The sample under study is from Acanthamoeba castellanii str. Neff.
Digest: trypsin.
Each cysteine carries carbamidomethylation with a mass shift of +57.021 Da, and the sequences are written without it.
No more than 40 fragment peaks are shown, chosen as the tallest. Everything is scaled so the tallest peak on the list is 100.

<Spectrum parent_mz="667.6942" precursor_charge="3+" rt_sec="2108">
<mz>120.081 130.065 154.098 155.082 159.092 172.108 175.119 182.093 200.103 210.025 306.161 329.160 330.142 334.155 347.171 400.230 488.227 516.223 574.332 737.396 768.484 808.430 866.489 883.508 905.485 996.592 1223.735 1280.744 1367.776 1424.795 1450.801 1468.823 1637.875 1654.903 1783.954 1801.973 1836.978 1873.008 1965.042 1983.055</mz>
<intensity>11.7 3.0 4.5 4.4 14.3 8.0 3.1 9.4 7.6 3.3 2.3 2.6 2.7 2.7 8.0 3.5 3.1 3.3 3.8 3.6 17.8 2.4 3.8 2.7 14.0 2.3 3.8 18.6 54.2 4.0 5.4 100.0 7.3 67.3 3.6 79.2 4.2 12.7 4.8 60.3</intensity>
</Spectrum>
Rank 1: QAFWTSGNLIDLVRPQR 0.99
PTMs: none
Error: +0.8 ppm
Explained intensity: 79%
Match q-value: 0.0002
Source protein: Kazaltype serine protease inhibitor domain containing protein (ACA1_291590, L8HLQ2)
Species: Acanthamoeba castellanii
Observed mass: 2000.061 Da
Order taken from the database: G7-L9, L12-R14, P15-Q16
Interpreted peaks: y13 = 1468.82 | y15 = 1801.97 | y14 = 1654.90 | y12 = 1367.78 | y11 = 1280.74 | y6 = 768.48 | imm W = 159.09 | y16 = 1873.01 | imm F = 120.08 | b2-H2O = 182.09 | a2 = 172.11 | b3 = 347.17 | b2 = 200.10 | y14-NH3 = 1637.88 | y13-H2O = 1450.80 | y7-NH3 = 866.49 | y15-H2O = 1783.95 | y3 = 400.23 | b4-NH3 = 516.22 | y1 = 175.12 | int. FW = 334.16 | b3-NH3 = 330.14 | y7 = 883.51 | b3-H2O = 329.16 | y8 = 996.59 | int. FW-CO = 306.16